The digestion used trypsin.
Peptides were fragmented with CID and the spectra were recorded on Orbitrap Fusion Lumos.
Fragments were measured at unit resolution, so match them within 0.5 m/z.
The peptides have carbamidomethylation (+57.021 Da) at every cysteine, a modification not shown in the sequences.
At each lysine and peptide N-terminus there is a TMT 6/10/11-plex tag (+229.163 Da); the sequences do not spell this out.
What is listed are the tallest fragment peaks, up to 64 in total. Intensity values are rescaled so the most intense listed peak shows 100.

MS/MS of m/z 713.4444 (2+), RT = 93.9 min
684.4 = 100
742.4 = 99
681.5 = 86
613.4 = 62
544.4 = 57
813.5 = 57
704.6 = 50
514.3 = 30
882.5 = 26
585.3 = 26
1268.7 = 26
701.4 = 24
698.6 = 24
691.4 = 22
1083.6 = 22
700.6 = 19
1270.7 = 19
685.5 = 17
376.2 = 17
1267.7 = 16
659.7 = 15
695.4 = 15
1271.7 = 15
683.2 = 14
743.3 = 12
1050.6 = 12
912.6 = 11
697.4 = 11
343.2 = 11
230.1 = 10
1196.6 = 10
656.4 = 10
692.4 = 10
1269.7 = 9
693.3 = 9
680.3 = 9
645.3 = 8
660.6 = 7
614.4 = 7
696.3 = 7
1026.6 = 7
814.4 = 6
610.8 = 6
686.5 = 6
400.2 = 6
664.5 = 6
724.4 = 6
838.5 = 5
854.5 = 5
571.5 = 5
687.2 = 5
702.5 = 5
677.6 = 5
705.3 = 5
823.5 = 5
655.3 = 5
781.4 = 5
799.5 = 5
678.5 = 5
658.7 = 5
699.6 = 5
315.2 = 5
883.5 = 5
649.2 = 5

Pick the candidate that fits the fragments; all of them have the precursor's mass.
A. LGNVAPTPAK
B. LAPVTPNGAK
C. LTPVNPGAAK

A. The counts of b and y ions that match are 16 for A, 5 for B and 4 for C.

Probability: 99%
Fragment ions:
315.2 → a1
343.2 → b1
376.2 → y1
400.2 → b2
514.3 → b3
544.4 → y3
585.3 → a4
613.4 → b4
614.4 → b4 isotope
645.3 → y4
656.4 → a5
684.4 → b5
685.5 → b5 isotope
704.6 → parent-H2O++
724.4 → y5-H2O
742.4 → y5
743.3 → y5 isotope
781.4 → b6
813.5 → y6
814.4 → y6 isotope
854.5 → a7
882.5 → b7
883.5 → b7 isotope
912.6 → y7
1026.6 → y8
1050.6 → b9
1083.6 → y9